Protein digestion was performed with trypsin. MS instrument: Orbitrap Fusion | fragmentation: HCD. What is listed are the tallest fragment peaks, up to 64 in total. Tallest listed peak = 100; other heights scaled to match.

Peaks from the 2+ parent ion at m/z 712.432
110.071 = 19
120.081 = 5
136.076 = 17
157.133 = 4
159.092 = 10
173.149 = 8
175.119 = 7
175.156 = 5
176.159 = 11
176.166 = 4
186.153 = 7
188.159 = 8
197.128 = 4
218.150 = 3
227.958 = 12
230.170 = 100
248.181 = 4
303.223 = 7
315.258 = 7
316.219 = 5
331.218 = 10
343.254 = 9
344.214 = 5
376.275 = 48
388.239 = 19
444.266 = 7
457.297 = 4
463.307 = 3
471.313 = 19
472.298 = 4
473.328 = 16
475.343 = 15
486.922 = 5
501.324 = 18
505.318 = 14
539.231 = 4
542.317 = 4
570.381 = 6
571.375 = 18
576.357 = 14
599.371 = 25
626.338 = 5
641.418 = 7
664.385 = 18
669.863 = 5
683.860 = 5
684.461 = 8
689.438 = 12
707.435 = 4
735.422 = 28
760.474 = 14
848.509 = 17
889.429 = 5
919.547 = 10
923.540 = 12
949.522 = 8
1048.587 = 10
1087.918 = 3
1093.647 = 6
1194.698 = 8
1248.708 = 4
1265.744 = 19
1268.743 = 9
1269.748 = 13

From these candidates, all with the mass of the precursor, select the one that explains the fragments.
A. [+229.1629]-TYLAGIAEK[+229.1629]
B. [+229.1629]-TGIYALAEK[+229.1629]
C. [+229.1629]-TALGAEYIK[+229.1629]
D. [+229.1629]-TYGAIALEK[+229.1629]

Choice B, [+229.1629]-TGIYALAEK[+229.1629].

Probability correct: 0.99
Assignments: immonium Y 136.076 | tag ion 230.170 | a1 303.223 | b1 331.218 | y1 376.275 | b2 388.239 | a3 473.328 | b3 501.324 | y2 505.318 | y3 576.357 | b4 664.385 | y4 689.438 | b5 735.422 | y5 760.474 | b6 848.509 | b7 919.547 | y6 923.540 | b8 1048.587 | y8 1093.647